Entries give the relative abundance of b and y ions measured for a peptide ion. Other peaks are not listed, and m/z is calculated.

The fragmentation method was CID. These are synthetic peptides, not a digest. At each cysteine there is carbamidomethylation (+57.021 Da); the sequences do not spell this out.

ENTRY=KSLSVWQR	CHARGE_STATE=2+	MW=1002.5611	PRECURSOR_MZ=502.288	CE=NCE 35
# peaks
  <875.47, 1000> <y7>
  <829.46, 40> <b7>
  <788.44, 360> <y6>
  <701.40, 20> <b6>
  <675.36, 350> <y5>
  <588.33, 120> <y4>
  <515.32, 50> <b5>
  <489.26, 260> <y3>
  <438.24, 20> <y7 2+>
  <416.25, 30> <b4>
  <329.22, 30> <b3>
  <303.18, 50> <y2>
  <294.67, 30> <y4 2+>
  <216.13, 40> <b2>
  <175.12, 40> <y1>
END

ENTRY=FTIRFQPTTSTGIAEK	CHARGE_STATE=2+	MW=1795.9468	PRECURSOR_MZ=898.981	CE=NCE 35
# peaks
  <1650.85, 180> <b15>
  <1521.81, 220> <b14>
  <1450.77, 410> <b13>
  <1435.75, 10> <y13>
  <1337.68, 160> <b12>
  <1280.66, 190> <b11>
  <1279.65, 90> <y12>
  <1179.62, 120> <b10>
  <1132.58, 80> <y11>
  <1092.58, 170> <b9>
  <1004.53, 540> <y10>
  <991.54, 100> <b8>
  <907.47, 10> <y9>
  <890.49, 1000> <b7>
  <825.45, 50> <y15 2+>
  <806.43, 90> <y8>
  <793.44, 930> <b6>
  <774.92, 70> <y14 2+>
  <761.41, 20> <b14 2+>
  <725.89, 70> <b13 2+>
  <718.38, 50> <y13 2+>
  <705.38, 150> <y7>
  <669.35, 60> <b12 2+>
  <640.33, 20> <y12 2+>
  <618.35, 110> <y6>
  <518.31, 160> <b4>
  <517.30, 110> <y5>
  <502.77, 20> <y10 2+>
  <496.27, 10> <b8 2+>
  <460.28, 40> <y4>
  <454.24, 20> <y9 2+>
  <403.72, 10> <y8 2+>
  <347.19, 190> <y3>
  <276.16, 30> <y2>
END

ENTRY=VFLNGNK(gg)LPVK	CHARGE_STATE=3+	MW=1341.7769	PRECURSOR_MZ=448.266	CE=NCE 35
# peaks
  <869.52, 10> <y7>
  <698.46, 10> <y5>
  <622.36, 210> <y10 2+>
  <549.31, 1000> <b9 2+>
  <531.29, 10> <b5>
  <500.78, 10> <b8 2+>
  <492.29, 110> <y8 2+>
  <456.32, 40> <y4>
  <435.26, 20> <y7 2+>
  <360.23, 10> <b3>
  <349.73, 20> <y5 2+>
  <343.23, 140> <y3>
  <247.14, 130> <b2>
  <147.11, 10> <y1>
END